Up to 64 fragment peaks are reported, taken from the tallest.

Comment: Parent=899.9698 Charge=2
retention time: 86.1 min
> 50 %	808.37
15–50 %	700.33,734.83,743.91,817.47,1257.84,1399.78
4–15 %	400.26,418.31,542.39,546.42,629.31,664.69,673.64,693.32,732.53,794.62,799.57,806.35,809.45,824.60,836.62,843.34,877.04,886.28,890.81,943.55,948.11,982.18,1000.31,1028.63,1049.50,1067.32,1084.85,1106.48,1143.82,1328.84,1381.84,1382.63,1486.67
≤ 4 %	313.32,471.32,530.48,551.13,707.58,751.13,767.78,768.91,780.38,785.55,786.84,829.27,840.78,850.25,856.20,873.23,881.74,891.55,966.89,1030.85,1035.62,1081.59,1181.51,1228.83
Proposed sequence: [+304.2071]-IGAFSYGSGLAASFF
Estimated probability: 0.99
Mods: a TMTpro tag on the N-terminus
Chemical formula: C80[13C]7H124N16[15N]2O23
Intensity explained: 25%
Backbone bonds with an ion: 10 of 14
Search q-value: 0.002
From protein: Hydroxymethylglutaryl-CoA synthase, mitochondrial (Hmgcs2, P54869)
Residues: 407-421
Species: Mus musculus
Measured neutral mass: 1797.925 Da
Specificity: one end was not made by the enzyme
Residues the ladder does not order: G2-A3, S8-L10
Peak assignments:
313.32: y2
400.26: y3
418.31: b1
471.32: y4
542.39: y5
546.42: b3
693.32: b4
780.38: b5
799.57: y8
943.55: b6
1106.48: y11
1257.84: b10
1328.84: b11
1399.78: b12
1486.67: b13

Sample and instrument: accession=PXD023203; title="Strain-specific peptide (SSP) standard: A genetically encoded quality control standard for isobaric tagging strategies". The sample was taken from Mus musculus. Conditions of this sample: material: liver; mixed channels: liver from 8 mouse strains (129S1/SvImJ, A/J, C57BL/6J, CAST/EiJ, NOD/ShiLtJ, NZO/HlLtJ, PWK/PhJ, WSB/EiJ). enzyme=trypsin. The instrument was Orbitrap Eclipse, and the fragmentation method was CID. Expect fragment mass errors of up to 0.5 m/z.